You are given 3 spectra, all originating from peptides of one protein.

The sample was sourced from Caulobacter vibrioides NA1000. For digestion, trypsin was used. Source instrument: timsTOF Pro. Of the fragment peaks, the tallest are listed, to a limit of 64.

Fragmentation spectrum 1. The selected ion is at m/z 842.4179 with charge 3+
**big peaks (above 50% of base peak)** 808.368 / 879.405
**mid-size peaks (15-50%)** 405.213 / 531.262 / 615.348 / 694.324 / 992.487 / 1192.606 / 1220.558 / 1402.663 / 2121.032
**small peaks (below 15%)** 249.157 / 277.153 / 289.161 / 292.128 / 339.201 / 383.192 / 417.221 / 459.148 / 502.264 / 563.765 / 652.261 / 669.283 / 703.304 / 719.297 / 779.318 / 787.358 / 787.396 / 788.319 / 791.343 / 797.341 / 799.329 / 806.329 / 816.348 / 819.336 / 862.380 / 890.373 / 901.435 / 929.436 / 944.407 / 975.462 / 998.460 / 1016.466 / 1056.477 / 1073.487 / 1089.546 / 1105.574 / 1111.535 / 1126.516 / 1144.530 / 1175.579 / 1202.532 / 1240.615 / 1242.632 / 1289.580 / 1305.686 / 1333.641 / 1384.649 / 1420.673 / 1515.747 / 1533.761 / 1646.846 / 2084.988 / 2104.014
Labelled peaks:
879.405,y7
808.368,y6
992.487,y8
2121.032,y19
405.213,b3
531.262,y4
694.324,y5
1402.663,b13-H2O
1220.558,b11
1192.606,y10
615.348,b5
1073.487,b10
862.380,y7-NH3
2104.014,y19-NH3
1105.574,y9
1420.673,b13
1515.747,b14-H2O
975.462,y8-NH3
417.221,y3
277.153,b2
791.343,y6-NH3
249.157,a2
292.128,internal YQ
1333.641,b12
1175.579,y10-NH3
289.161,y2
901.435,b8
502.264,b4
383.192,internal PIGD
339.201,internal QPI
787.396,b7
1533.761,b14
1305.686,y11
1646.846,b15
Best match: IYQPIGDNGDFISLIANYNQNR
Estimated probability: 98%

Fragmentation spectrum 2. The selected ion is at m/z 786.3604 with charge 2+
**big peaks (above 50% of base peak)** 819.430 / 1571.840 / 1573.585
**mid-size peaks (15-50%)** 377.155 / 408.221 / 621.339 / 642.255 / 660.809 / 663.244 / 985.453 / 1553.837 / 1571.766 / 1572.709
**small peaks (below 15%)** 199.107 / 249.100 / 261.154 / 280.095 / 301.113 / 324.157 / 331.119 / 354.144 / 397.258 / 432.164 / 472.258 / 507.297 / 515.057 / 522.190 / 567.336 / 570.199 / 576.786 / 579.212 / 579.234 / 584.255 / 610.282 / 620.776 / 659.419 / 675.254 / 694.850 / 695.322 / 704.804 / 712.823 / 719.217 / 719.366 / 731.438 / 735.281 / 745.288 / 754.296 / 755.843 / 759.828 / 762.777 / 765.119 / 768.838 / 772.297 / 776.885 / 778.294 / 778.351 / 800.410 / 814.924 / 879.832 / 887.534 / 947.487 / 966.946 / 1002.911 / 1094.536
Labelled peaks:
819.430,y8
621.339,y6
408.221,y4
947.487,y9
261.154,y3
712.823,y13²⁺
735.281,b6-H2O
1094.536,y10
Best match: FSQDM(ox)QPTNVFGGK
Estimated probability: 99%

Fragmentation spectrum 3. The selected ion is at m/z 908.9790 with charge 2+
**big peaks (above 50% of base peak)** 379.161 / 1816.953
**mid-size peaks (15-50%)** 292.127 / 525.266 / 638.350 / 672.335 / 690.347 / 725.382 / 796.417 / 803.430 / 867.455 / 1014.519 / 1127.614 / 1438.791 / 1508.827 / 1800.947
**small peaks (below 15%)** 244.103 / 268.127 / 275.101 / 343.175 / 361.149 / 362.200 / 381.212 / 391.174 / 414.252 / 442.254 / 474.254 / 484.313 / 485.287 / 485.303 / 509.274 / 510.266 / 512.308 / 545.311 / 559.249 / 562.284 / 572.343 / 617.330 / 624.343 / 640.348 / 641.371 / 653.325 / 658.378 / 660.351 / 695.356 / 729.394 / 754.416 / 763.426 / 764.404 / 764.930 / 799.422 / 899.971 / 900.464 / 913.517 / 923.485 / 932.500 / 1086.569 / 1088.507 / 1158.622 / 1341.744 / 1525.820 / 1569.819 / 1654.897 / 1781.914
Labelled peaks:
1816.953,p
379.161,b3
1438.791,y13
1014.519,y9
867.455,y8
292.127,b2
1127.614,y10
672.335,b6-H2O
690.347,b6
725.382,y6
796.417,y7
638.350,y5
525.266,y4
803.430,b7
900.464,p-NH3²⁺
362.200,y3
275.101,b2-NH3
754.416,y14-H2O²⁺
763.426,y14²⁺
899.971,p-H2O²⁺
1525.820,y14
361.149,b3-H2O
559.249,b5-H2O
572.343,internal PTILF
932.500,b8-H2O
1341.744,y12
Best match: YQSPTILFAASLYTNK
Estimated probability: 99%

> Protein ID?
TonB-dependent receptor (CCNA_00210, A0A0H3C4Q2).

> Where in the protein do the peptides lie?
IYQPIGDNGDFISLIANYNQNR (233-254), FSQDMQPTNVFGGK (425-438), YQSPTILFAASLYTNK (606-621).

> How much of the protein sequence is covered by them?
The coverage comes to 52 of 803 residues, or 6%.